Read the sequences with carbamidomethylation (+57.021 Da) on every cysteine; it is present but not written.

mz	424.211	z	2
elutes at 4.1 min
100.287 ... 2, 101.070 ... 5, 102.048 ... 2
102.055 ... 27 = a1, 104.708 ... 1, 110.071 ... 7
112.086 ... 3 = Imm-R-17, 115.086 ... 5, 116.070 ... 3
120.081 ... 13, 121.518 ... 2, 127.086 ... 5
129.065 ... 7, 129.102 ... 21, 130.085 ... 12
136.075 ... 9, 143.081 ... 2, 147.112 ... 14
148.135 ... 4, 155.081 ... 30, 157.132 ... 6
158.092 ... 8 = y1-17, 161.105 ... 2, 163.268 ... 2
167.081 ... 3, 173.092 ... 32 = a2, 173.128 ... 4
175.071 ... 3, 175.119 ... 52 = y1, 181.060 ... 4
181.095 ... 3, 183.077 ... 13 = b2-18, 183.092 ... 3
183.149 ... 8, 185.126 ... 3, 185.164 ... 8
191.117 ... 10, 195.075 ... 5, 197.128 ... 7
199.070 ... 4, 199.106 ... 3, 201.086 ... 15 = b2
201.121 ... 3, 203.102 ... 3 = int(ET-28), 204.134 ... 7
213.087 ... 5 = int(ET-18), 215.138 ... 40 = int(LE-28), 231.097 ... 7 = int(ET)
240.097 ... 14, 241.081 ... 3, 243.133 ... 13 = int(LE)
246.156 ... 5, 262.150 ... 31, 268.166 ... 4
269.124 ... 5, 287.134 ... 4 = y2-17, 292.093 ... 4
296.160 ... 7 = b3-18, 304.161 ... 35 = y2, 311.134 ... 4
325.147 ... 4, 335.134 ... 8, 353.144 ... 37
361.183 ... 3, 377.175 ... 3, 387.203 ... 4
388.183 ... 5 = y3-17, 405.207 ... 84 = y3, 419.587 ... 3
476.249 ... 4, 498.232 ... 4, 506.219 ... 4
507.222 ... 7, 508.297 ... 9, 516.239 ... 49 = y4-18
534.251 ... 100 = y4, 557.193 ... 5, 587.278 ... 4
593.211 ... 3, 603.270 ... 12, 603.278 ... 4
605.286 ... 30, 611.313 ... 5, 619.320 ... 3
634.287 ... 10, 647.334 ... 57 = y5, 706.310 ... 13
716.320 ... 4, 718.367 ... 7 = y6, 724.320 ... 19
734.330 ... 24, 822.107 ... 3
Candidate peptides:
  EALETER, high, 99%
Modified residues: none; Share of listed intensity explained: 51%; Order taken from the database: none

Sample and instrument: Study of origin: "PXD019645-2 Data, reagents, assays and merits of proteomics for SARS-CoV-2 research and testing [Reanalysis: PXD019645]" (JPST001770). Cell line proteomes, deep-scale with peptide fractionation; LC-MS/MS on an Orbitrap Fusion Lumos; reanalysed with MaxQuant. Digestion was done with trypsin. Which instrument? Orbitrap Fusion Lumos.